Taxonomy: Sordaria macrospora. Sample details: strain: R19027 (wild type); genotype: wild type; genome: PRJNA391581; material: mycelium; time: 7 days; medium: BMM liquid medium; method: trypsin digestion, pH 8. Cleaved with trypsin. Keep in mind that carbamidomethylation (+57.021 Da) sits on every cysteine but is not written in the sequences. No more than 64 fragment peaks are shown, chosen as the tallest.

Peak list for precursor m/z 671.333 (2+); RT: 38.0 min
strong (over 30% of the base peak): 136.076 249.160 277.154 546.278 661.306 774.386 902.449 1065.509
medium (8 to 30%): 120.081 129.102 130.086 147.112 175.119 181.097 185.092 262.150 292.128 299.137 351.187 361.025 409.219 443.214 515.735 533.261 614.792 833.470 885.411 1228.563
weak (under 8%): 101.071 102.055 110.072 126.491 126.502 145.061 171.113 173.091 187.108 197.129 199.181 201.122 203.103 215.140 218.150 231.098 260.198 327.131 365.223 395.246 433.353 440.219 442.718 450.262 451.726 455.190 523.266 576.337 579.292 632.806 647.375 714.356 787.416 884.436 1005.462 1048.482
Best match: IYYQLDHFSR, near certain
Modifications: none | Calculated mass: 1340.6513 Da | Cleavages seen: 9 of 9 | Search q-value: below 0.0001 | Taxon: Sordaria macrospora | Observed mass: 1340.651 Da | Order taken from the database: none
Matched peaks:
m/z 101.071: imm Q
m/z 110.072: imm H
m/z 120.081: imm F
m/z 136.076: imm Y
m/z 175.119: y_1
m/z 249.160: a_2
m/z 262.150: y_2
m/z 277.154: b_2
m/z 292.128: YQ internal
m/z 299.137: YY-CO internal
m/z 327.131: YY internal
m/z 409.219: y_3
m/z 440.219: b_3
m/z 442.718: y_7-H2O++
m/z 443.214: y_7-NH3++
m/z 451.726: y_7++
m/z 455.190: YYQ internal
m/z 533.261: y_8++
m/z 546.278: y_4
m/z 614.792: y_9++
m/z 661.306: y_5
m/z 774.386: y_6
m/z 884.436: y_7-H2O
m/z 885.411: y_7-NH3
m/z 902.449: y_7
m/z 1048.482: y_8-NH3
m/z 1065.509: y_8
m/z 1228.563: y_9